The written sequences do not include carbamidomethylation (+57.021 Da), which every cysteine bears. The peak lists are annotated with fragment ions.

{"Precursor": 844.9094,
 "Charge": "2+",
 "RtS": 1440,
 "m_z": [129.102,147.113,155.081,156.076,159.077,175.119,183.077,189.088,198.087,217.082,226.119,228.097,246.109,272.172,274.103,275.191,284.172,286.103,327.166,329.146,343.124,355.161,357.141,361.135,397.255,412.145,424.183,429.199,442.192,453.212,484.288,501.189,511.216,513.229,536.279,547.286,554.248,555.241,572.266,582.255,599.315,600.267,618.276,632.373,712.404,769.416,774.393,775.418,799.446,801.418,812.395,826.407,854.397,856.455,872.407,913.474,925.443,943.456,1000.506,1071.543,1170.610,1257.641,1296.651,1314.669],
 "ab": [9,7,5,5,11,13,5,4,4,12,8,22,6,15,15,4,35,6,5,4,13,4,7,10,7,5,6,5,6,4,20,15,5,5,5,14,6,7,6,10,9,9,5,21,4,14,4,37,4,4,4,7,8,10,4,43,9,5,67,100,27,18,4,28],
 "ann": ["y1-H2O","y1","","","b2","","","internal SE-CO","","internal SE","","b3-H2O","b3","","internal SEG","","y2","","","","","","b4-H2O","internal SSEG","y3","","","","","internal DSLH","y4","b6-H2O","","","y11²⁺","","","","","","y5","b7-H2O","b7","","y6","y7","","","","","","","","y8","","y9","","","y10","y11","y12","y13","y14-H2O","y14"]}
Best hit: ASSEGSVASGSGLDSLHK
Confidence: 0.99
Not ruled out: none
Modifications: none; Molecular formula: C68H113N21O29; Monoisotopic mass: 1687.8013 Da; Precursor error: +1.7 ppm; Share of listed intensity explained: 66%; Measured neutral mass: 1687.804 Da; Order not shown by the fragments: A1-S2

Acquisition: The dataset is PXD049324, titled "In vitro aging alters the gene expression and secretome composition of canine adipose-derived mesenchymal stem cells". Sample origin: Canis lupus familiaris. 48 h serum-free DMEM conditioned medium; TCA/deoxycholate precipitation, DTT/IAA, trypsin digestion; EASY-nLC 1200 C18 2 h gradient; Q Exactive Plus DDA top-12. Recorded for this sample: strain: adipose-derived mesenchymal stem cells; material: secretome (conditioned culture medium); health: healthy donor; medium: serum-free DMEM low glucose, 48 h; extract: TCA/deoxycholate protein precipitation, trypsin digest. The protease here was trypsin. The mass spectrometer used for acquisition was Q Exactive Plus.